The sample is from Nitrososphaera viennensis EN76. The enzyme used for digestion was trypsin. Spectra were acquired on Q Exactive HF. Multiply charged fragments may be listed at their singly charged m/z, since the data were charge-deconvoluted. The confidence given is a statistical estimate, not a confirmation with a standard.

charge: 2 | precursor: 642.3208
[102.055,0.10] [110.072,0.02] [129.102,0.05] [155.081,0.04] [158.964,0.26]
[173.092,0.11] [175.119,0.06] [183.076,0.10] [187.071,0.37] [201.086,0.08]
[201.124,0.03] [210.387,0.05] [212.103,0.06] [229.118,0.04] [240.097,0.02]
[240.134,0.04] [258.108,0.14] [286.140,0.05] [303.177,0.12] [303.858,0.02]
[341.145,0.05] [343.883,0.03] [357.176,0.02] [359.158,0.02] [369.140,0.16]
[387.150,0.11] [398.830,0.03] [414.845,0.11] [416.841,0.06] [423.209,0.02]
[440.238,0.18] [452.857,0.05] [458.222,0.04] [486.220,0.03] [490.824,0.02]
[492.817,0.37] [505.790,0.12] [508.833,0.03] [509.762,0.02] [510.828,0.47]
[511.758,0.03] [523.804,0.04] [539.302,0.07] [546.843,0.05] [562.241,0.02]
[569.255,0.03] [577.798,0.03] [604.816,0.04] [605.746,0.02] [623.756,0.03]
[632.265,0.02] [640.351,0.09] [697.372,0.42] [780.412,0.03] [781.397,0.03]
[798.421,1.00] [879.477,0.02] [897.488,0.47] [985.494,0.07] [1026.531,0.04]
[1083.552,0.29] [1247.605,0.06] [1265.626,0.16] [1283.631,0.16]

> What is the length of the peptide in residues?
It contains 12 residues.

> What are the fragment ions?
175.119 y1 +R | 303.177 y2 +Q | 440.238 y3 +H | 539.302 y4 +V | 640.351 y5 +T | 697.372 y6 +G | 798.421 y7 +T | 897.488 y8 +V | 1026.531 y9 +E | 1083.552 y10 +G | 577.798 y11^2 +A | 201.086 b2 +EA | 258.108 b3 +G | 387.150 b4 +E | 486.220 b5 +V | 423.209 y3-NH3 | 780.412 y7-H2O | 781.397 y7-NH3 | 879.477 y8-H2O | 183.076 b2-H2O | 240.097 b3-H2O | 369.140 b4-H2O | 569.255 b6-H2O | 102.055 a1 | 173.092 a2 | 359.158 a4 | 458.222 a5 | 1283.631 prec | 187.071 int. GE | 201.124 int. VT | 229.118 int. EV | 286.140 int. GEV | 357.176 int. AGEV | 110.072 H immonium

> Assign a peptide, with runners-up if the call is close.
EAGEVTGTVHQR (99%)